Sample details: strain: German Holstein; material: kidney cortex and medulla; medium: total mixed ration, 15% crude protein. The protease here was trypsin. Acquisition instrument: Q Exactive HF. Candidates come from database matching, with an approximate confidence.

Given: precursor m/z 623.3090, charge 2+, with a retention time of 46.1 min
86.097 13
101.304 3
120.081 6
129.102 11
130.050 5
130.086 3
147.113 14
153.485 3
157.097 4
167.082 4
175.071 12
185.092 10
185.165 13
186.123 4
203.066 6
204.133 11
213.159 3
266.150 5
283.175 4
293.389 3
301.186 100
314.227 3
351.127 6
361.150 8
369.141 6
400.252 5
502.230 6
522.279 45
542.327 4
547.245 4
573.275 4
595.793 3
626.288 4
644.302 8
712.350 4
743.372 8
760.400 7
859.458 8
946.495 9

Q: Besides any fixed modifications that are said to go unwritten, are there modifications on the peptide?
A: Yes, dioxidation on W6.

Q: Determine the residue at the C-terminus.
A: Lysine, i.e. K.

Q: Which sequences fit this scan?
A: {"DSPSVW(+31.99)AAVPGK": 0.90}

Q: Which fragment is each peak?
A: 147.113 -> y(1), 204.133 -> y(2), 301.186 -> y(3), 400.252 -> y(4), 542.327 -> y(6), 760.400 -> y(7), 859.458 -> y(8), 946.495 -> y(9), 522.279 -> y(10)++, 203.066 -> b(2), 129.102 -> y(1)-H2O, 130.086 -> y(1)-NH3, 186.123 -> y(2)-H2O, 283.175 -> y(3)-H2O, 743.372 -> y(7)-NH3, 369.141 -> b(4)-H2O, 175.071 -> a(2), 157.097 -> internal-SP-CO, 167.082 -> internal-SP-H2O, 185.092 -> internal-SP, 361.150 -> internal-W(+31.99)AA, 502.230 -> internal-PSVW(+31.99), 644.302 -> internal-PSVW(+31.99)AA